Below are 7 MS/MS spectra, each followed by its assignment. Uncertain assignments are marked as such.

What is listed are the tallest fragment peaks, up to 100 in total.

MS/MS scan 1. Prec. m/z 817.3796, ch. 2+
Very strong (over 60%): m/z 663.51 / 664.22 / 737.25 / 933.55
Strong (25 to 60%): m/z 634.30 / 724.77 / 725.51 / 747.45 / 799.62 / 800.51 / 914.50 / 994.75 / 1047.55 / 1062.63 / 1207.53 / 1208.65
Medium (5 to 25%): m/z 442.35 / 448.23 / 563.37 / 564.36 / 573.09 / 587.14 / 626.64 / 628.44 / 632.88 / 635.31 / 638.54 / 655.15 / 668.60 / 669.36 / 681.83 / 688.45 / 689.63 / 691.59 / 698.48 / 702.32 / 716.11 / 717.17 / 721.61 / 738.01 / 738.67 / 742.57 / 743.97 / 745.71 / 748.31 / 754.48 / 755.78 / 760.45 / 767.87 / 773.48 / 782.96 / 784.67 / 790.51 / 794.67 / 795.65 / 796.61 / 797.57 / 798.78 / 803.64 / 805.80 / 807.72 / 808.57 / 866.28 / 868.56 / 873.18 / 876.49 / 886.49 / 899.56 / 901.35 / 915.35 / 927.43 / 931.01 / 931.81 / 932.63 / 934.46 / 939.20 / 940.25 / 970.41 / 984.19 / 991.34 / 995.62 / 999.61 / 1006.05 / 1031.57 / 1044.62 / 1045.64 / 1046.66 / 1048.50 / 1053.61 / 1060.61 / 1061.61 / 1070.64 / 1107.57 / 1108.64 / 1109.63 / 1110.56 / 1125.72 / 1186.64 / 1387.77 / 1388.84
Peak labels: 448.23 y4+, 563.37 y5+, 634.30 y6+, 747.45 y7+, 876.49 y8+, 933.55 y9+, 1047.55 y10+, 1207.53 y11+, 724.77 y14++, 760.45 y15++, 886.49 b9+, 999.61 b10+, 1070.64 b11+, 1387.77 b14+, 1053.61 b11-NH3+, 564.36 y5+ 13C, 635.31 y6+ 13C, 748.31 y7+ 13C, 934.46 y9+ 13C, 1048.50 y10+ 13C, 1208.65 y11+ 13C
Candidate: LAAGLC[Carbamidomethyl]NGELADSDAR at M+1 (almost certain, 99%)

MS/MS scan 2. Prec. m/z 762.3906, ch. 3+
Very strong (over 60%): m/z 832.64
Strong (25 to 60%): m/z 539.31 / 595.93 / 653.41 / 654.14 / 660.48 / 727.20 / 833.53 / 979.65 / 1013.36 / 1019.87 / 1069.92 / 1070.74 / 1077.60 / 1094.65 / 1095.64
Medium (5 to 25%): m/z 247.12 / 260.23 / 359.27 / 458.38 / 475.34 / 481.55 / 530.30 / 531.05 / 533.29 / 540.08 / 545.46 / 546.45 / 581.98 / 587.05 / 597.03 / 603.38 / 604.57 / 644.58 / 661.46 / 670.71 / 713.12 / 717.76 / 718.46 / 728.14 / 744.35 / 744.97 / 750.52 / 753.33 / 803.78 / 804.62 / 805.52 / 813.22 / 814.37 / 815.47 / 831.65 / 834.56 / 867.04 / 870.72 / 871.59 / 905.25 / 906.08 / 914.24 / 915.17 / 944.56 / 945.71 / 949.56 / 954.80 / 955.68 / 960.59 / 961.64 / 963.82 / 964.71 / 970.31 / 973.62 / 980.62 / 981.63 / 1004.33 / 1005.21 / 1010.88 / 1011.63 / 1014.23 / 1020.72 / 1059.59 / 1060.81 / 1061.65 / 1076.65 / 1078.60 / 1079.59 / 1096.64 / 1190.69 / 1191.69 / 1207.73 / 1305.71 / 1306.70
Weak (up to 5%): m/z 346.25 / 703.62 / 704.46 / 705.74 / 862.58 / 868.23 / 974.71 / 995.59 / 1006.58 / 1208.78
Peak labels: 260.23 y2+, 359.27 y3+, 458.38 y4+, 545.46 y5+, 660.48 y6+, 832.64 y8+, 979.65 y9+, 1094.65 y10+, 1207.73 y11+, 604.57 y11++, 970.31 y19++, 1019.87 y20++, 713.12 y21+++, 247.12 b2+, 346.25 b3+, 475.34 b4+, 603.38 b5+, 718.46 b6+, 862.58 b8+, 949.56 b9+, 1006.58 b10+, 1077.60 b11+, 539.31 b11++, 1190.69 b12+, 595.93 b12++, 1305.71 b13+, 653.41 b13++, 727.20 b14++, 813.22 b16++, 870.72 b17++, 914.24 b18++, 963.82 b19++, 1013.36 b20++, 1069.92 b21++, 1076.65 y10-H2O+, 1059.59 b11-H2O+, 530.30 b11-H2O++, 587.05 b12-H2O++, 1060.81 b21-H2O++ or y21-NH3++, 546.45 y5+ 13C, 661.46 y6+ 13C, 833.53 y8+ 13C, 980.62 y9+ 13C, 1078.60 b11+ 13C, 1095.64 y10+ 13C, 1191.69 b12+ 13C, 1208.78 y11+ 13C, 1306.70 b13+ 13C
Candidate: FVVEKDSGSGAIDFATDSVVLK at M+1 (almost certain, 99%)

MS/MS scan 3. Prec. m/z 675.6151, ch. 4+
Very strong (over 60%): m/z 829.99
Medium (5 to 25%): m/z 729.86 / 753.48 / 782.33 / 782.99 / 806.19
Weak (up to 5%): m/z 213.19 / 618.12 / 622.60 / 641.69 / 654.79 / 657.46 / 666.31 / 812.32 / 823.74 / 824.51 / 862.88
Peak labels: 641.69 y18+++, 729.86 y20+++, 753.48 y21+++, 782.33 y22+++, 806.19 y23+++, 862.88 y25+++, 213.19 b2+
Candidate: LVAASAYTGEIGDGKIFVHPVAEVVR at M+1 (highly likely, 85%)

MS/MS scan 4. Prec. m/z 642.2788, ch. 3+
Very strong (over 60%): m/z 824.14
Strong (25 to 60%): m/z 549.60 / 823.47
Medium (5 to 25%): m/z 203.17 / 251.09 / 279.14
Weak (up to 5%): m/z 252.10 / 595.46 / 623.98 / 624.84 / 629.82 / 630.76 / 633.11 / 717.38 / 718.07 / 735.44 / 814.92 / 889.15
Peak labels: 823.47 y12++, 549.60 y12+++, 279.14 b2+, 251.09 a2+
Candidate: FMPDIHDWFMENWR at M+1 (highly likely, 90%)

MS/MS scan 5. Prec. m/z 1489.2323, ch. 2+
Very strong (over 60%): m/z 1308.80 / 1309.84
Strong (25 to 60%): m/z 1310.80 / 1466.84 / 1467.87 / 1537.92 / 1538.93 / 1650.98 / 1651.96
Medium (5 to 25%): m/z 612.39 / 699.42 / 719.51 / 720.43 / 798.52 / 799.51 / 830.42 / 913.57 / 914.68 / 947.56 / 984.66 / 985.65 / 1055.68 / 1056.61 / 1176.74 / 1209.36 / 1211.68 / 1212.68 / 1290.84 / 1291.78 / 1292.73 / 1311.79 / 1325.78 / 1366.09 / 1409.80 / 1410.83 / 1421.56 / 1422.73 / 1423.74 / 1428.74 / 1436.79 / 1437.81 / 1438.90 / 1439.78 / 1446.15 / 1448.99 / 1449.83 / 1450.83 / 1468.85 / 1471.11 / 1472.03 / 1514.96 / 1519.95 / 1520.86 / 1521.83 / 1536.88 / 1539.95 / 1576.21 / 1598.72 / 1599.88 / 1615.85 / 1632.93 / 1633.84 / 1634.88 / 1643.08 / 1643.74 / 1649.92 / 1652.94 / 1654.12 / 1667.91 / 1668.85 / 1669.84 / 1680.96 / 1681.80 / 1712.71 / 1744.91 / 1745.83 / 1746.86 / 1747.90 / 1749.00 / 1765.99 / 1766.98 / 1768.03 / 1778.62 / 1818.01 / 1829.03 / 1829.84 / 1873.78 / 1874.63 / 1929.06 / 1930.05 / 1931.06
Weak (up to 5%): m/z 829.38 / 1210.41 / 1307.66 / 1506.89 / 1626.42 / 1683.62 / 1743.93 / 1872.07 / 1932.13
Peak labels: 612.39 y5+, 699.42 y6+, 798.52 y7+, 913.57 y8+, 984.66 y9+, 1055.68 y10+, 1211.68 y12+, 1308.80 y13+, 1409.80 y14+, 1466.84 y15+, 1537.92 y16+, 1650.98 y17+, 1765.99 y18+, 1929.06 y19+, 1422.73 y28++, 1325.78 b12+, 1438.90 b13+, 1667.91 b16+, 1290.84 y13-H2O+, 1291.78 y13-NH3+, 1449.83 y15-NH3+, 1519.95 y16-H2O+, 1632.93 y17-H2O+, 829.38 b8-H2O+, 830.42 b8-NH3+, 1307.66 b12-H2O+, 1649.92 b16-H2O+, 1410.83 a13+, 799.51 y7+ 13C, 985.65 y9+ 13C, 1056.61 y10+ 13C, 1212.68 y12+ 13C, 1292.73 y13-NH3+ 13C, 1439.78 b13+ 13C, 1450.83 y15-NH3+ 13C, 1467.87 y15+ 13C, 1633.84 y17-H2O+ 13C, 1651.96 y17+ 13C, 1668.85 b16+ 13C, 1766.98 y18+ 13C, 1930.05 y19+ 13C
Candidate: MNSQVSSLSLYDIAGTPGVAADVSHINTK at M+2 (almost certain, 98%)

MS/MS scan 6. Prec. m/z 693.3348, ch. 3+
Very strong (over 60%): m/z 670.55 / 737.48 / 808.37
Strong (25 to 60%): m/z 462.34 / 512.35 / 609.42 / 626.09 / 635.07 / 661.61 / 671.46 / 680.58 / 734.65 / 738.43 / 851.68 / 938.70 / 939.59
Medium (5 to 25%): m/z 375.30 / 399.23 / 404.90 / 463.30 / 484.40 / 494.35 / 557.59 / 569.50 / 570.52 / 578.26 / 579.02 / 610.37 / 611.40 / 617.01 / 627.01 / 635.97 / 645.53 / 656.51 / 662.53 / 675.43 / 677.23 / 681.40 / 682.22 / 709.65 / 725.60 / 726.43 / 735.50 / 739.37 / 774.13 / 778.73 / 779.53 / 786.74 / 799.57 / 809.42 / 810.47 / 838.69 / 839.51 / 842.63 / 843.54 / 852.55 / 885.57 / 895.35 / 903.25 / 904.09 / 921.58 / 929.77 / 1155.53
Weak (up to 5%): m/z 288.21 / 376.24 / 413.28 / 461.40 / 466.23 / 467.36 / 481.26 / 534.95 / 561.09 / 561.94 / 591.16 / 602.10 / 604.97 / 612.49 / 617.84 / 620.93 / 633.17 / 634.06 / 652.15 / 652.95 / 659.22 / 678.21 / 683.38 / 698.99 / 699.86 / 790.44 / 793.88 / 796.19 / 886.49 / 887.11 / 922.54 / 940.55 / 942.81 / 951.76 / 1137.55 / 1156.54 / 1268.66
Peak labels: 288.21 y2+, 375.30 y3+, 462.34 y4+, 609.42 y5+, 680.58 y6+, 737.48 y7+, 921.58 y9+, 645.53 y13++, 709.65 y15++, 774.13 y16++, 838.69 y17++, 903.25 y18++, 938.70 y19++, 534.95 b11++, 1155.53 b12+, 1268.66 b13+, 635.07 b13++, 670.55 b14++, 698.99 b15++, 734.65 b16++, 851.68 b18++, 790.44 y8-H2O+, 512.35 b5-H2O+, 1137.55 b12-H2O+, 569.50 b12-H2O++, 661.61 b14-H2O++, 725.60 b16-H2O++, 842.63 b18-H2O++, 626.09 y19+++ or b13-H2O++, 808.37 y8+ or b17++, 376.24 y3+ 13C, 463.30 y4+ 13C, 610.37 y5+ 13C, 738.43 y7+ 13C, 922.54 y9+ 13C, 1156.54 b12+ 13C
Candidate: SLAEEEGASHGSLAGAFSSLR at M+2 (almost certain, 99%)

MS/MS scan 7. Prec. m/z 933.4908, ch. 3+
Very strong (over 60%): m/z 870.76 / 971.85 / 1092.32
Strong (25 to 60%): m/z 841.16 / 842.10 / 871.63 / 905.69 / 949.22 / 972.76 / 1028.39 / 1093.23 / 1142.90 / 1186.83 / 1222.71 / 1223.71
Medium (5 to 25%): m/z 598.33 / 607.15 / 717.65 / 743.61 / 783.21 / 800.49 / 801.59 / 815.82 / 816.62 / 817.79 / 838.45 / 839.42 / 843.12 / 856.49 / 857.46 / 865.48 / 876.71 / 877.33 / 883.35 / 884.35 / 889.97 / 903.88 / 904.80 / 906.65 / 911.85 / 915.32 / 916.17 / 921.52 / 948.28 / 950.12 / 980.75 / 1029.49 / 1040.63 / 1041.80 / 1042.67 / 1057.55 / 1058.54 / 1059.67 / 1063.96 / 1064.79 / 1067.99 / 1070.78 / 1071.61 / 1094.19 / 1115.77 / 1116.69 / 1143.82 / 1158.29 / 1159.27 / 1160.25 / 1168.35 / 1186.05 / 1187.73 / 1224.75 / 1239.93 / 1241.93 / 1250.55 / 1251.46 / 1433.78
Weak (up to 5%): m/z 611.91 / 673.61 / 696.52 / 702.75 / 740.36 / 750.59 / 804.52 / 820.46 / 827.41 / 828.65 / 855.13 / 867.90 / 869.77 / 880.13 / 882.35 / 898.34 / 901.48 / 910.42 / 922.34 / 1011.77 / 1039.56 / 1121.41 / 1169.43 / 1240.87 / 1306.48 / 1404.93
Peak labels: 800.49 y7+, 1041.80 y9+, 842.10 y15++, 870.76 y16++, 971.85 y18++, 1028.39 y19++, 1063.96 y20++, 1092.32 y21++, 1142.90 y22++, 1186.05 y23++, 1250.55 y24++, 876.71 y25+++, 856.49 b9+, 1058.54 b11+, 1115.77 b12+, 838.45 b9-H2O+, 801.59 y7+ 13C, 857.46 b9+ 13C, 1042.67 y9+ 13C, 1059.67 b11+ 13C, 1116.69 b12+ 13C
Candidate: AVQQSTGAIAMGPVM[Oxidation]QGLLKPVNDLSR at M+1 (more likely than not, 65%); or AVQQSTGAIAMGPVM[Oxidation]QGLLKPVN[Deamidated]DLSR (less likely, 20%)
A deamidated peptide is hard to tell from a heavier isotope of the unmodified one.

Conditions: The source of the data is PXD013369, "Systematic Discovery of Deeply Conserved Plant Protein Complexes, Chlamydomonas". Taxon: Chlamydomonas reinhardtii. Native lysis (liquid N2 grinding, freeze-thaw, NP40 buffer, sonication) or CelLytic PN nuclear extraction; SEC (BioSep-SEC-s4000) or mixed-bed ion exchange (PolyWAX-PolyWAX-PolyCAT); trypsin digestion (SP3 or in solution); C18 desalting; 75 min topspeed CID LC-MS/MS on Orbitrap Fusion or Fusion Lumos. Recorded for this sample: run type: fraction series; strain: UTEX 2337 (cell wall-less); material: whole cells; extract: nuclear extract (CelLytic PN kit); method: size exclusion fractionation (BioSep-SEC-s4000), Orbitrap Fusion; fraction: 34. Proteins were cut into peptides with trypsin. Fragment masses are of low resolution, good to about 0.5 m/z.